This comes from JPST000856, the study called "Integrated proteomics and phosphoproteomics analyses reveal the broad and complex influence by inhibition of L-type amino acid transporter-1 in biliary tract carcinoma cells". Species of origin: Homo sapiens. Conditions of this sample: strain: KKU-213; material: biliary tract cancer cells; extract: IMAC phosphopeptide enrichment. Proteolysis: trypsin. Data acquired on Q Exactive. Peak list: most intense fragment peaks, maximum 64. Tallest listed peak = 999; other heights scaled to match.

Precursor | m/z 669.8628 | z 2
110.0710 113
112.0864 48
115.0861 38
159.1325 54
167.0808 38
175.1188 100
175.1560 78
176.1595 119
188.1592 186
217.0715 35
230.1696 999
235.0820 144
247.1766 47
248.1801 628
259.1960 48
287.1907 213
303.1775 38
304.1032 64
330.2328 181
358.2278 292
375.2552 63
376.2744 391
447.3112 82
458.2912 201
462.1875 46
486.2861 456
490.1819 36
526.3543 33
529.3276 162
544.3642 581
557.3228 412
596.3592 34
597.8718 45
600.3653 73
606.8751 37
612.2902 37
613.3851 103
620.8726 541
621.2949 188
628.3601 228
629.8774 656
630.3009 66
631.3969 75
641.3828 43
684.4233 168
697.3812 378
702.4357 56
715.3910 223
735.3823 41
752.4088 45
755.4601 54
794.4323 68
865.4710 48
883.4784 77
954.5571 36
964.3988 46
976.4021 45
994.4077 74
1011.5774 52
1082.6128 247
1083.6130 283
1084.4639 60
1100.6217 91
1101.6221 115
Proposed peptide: (+229.16)-GAQAAS(+79.97)PAK(+229.16), secure, 99%
PTMs: a TMT 6/10/11-plex tag on the N-terminus, phosphorylation on S6 and a TMT 6/10/11-plex tag on K9
Chemical formula: C49[13C]8H98N13[15N]2O19P
Calculated mass: 1337.7110 Da
Error: +0.0 ppm
Matched intensity: 56%
From protein: Tyrosine-protein phosphatase non-receptor type 1 (PTPN1, P18031)
Location: 381-389
Organism: Homo sapiens
Fragment annotation: {"intact tag": 230.1696, "y3": 544.3642, "prec-H3PO4^2": 620.8726, "b3": 486.2861, "b4": 557.3228, "y1": 376.2744, "b6-H3PO4": 697.3812, "b2": 358.2278, "b5": 628.3601, "b1": 287.1907, "a3": 458.2912, "a2": 330.2328, "y5-H3PO4": 684.4233, "a4": 529.3276, "y4-H3PO4": 613.3851, "y2": 447.3112, "a5": 600.3653, "b7-H3PO4": 794.4323, "y6-H3PO4": 755.4601, "a1": 259.1960, "b8-H3PO4": 865.4710, "y8-H3PO4": 954.5571, "y3-H2O": 526.3543}